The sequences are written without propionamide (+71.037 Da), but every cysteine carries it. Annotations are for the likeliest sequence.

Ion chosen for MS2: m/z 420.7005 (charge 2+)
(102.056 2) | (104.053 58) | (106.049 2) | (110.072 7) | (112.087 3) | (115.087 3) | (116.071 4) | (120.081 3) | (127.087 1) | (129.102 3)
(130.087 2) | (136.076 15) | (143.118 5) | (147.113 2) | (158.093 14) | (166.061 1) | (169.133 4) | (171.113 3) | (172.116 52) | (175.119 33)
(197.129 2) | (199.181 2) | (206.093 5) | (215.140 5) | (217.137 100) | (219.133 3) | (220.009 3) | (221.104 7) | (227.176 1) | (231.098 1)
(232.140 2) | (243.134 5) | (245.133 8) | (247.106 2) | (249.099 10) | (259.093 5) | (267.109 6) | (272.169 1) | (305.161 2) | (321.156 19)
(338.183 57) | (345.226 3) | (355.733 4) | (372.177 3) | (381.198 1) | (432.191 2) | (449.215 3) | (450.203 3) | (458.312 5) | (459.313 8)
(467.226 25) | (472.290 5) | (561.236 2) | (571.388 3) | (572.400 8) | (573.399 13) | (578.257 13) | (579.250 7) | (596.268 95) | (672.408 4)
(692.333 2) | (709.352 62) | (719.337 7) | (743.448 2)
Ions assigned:
immonium M 104.053
y1-H2O 129.102
y1-NH3 130.087
immonium Y 136.076
y1 147.113
a2 217.137
b2 245.133
y5-H2O 578.257
y5-NH3 579.250
y5 596.268
y6-NH3 692.333
y6 709.352
Sequence: MLNGDYK (0.45) or MLGYNDK (0.15)
The evidence is split between these peptides.
Precursor neutral mass: 839.386 Da

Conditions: Proteolytic enzyme: trypsin. Acquired on Q Exactive.